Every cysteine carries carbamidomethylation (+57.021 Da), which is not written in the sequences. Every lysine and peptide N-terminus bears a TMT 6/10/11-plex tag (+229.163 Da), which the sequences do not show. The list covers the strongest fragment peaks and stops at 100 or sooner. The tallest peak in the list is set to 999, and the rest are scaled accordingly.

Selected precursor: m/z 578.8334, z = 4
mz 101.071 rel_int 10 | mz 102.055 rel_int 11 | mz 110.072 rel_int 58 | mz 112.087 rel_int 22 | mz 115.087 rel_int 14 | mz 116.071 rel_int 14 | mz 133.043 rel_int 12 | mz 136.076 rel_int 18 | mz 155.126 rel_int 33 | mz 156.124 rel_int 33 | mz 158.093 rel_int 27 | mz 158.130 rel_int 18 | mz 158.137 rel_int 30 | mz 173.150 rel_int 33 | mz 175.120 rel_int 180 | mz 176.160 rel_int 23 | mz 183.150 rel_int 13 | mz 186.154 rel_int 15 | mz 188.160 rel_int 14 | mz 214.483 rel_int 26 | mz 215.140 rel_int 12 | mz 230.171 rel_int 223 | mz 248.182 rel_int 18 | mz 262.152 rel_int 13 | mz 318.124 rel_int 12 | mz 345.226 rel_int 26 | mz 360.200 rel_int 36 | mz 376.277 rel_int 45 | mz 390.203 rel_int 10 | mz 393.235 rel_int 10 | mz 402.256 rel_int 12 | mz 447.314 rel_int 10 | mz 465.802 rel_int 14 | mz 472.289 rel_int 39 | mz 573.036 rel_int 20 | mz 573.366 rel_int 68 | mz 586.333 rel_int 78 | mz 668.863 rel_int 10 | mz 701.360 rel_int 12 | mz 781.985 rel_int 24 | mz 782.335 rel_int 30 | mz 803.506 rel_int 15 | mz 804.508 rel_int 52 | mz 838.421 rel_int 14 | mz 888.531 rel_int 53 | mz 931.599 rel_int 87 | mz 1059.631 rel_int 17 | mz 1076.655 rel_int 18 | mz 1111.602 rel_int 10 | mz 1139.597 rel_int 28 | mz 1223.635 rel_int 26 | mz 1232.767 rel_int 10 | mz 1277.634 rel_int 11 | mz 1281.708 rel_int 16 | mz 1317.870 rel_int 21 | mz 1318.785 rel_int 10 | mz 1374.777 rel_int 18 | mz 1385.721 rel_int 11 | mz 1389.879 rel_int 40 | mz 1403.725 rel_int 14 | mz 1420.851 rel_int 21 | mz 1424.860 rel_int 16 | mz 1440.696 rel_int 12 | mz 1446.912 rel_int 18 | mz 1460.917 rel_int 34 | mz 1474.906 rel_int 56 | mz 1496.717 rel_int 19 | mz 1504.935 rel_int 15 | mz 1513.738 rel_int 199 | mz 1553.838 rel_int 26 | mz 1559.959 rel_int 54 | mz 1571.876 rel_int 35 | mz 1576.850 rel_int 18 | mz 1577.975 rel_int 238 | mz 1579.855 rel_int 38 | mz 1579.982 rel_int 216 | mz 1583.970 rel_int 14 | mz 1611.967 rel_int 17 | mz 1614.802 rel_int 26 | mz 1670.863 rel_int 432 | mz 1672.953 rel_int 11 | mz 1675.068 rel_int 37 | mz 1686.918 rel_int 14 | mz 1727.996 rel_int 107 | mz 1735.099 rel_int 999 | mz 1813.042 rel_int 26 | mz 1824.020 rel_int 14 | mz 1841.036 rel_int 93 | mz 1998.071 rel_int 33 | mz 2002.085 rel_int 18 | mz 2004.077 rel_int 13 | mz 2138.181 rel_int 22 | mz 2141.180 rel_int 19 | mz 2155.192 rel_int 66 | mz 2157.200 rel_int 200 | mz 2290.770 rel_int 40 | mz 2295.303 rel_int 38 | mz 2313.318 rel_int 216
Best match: CAKKGIEHDNPISR 0.90
PTMs: only the fixed ones
Precursor mass error: +0.2 ppm
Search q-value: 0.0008
Species: Homo sapiens
Measured neutral mass: 2311.304 Da
Residues whose order the peaks leave open: A2-E7, P11-I12
Peaks accounted for: 102.06: imm E; 110.07: imm H; 112.09: imm R-NH3; 133.04: imm C(cam); 158.09: y_1-NH3; 175.12: y_1; 230.17: whole tag; 262.15: y_2; 390.20: b_1; 472.29: y_4; 586.33: y_5; 701.36: y_6; 838.42: y_7; 1446.91: a_7; 1474.91: b_7; 1583.97: a_8; 1611.97: b_8; 1813.04: a_10; 1824.02: b_10-NH3; 1841.04: b_10

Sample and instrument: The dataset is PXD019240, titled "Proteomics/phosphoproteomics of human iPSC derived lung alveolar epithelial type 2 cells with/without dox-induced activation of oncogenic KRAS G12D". The sample analysed here came from Homo sapiens. Peptides were generated by digestion with trypsin. Instrument for these spectra: Q Exactive HF-X. Fragment peaks have been charge-reduced to 1+ wherever their charge could be determined.